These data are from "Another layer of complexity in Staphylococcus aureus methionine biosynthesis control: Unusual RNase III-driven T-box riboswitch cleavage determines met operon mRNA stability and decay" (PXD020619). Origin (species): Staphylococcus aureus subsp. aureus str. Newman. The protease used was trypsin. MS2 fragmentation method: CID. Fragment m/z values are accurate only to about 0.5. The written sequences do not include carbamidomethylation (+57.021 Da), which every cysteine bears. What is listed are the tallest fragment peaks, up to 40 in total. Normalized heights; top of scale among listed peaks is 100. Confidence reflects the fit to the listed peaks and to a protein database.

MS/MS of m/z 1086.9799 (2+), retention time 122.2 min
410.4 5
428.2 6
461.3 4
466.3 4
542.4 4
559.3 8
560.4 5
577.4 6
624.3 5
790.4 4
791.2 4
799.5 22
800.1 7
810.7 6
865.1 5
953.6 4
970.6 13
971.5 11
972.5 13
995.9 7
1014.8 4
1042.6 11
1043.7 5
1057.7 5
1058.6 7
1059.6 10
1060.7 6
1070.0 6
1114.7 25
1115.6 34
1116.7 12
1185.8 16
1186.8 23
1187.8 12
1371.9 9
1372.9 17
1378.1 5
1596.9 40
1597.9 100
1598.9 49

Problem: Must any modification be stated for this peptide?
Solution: Yes. Modification list: a heavy SILAC label on R17.

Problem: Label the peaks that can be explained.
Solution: 461.3: y3, 810.7: y5, 970.6: y6, 1057.7: y7, 1114.7: y8, 1185.8: y9, 1371.9: y10, 1596.9: y12, 577.4: b5, 1059.6: b9, 1116.7: b10, 953.6: y6-17, 428.2: b4-18, 559.3: b5-18, 1042.6: b9-17, 1186.8: b11-17, 1043.7: b9-17 isotope, 1060.7: b9 isotope, 1187.8: b11-17 isotope

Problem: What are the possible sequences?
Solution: ETNTMPQWAGSCWYYLR[Label:13C(6)15N(4)] [confident]

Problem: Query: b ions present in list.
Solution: b5, b9 and b10.